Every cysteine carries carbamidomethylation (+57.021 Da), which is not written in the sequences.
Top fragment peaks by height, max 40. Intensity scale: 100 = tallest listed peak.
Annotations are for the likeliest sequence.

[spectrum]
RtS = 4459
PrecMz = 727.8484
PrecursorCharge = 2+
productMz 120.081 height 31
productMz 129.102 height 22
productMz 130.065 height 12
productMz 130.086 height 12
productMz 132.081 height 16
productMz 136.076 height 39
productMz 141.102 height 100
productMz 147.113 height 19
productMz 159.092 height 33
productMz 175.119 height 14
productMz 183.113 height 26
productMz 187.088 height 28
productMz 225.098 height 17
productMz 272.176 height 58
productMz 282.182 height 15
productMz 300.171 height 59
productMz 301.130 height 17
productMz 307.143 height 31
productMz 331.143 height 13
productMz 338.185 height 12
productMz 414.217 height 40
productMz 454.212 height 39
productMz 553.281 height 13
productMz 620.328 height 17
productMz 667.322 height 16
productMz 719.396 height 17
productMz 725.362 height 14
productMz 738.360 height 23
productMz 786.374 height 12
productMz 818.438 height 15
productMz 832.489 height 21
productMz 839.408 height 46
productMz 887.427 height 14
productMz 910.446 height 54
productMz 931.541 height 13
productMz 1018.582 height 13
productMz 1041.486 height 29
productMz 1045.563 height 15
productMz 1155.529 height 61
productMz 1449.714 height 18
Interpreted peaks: [(147.11, "y(1) +K"), (307.14, "y(2) +C"), (454.21, "y(3) +F"), (553.28, "y(4) +V"), (667.32, "y(5) +N"), (738.36, "y(6) +A"), (839.41, "y(7) +T"), (910.45, "y(8) +A"), (1041.49, "y(9) +M"), (1155.53, "y(10) +N"), (300.17, "b(2) +LW"), (414.22, "b(3) +N"), (129.10, "y(1)-H2O"), (130.09, "y(1)-NH3"), (272.18, "a(2)"), (301.13, "int(WN)"), (120.08, "imm(F)"), (159.09, "imm(W)")]
Sequence: LWNMATANVFCK
Assignment confidence: very high
Alternative assignments: n/a
Monoisotopic mass: 1453.6846 Da | Error: -1.6 ppm | Intensity explained: 57% | Cleavages seen: 10 of 11 | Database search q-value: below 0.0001 | Precursor neutral mass: 1453.682 Da | Order not shown by the fragments: L1-W2
Apparently also in the isolation window: EGSYSVIVSIGESK/2 at m/z 727.87, with y(6) 620.33, y(7) 719.40, y(9) 931.54, y(10) 1018.58

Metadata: This one is from Dicentrarchus labrax. The peptides come from proteins digested with trypsin. Tandem mass spectra were obtained on Orbitrap Exploris 480.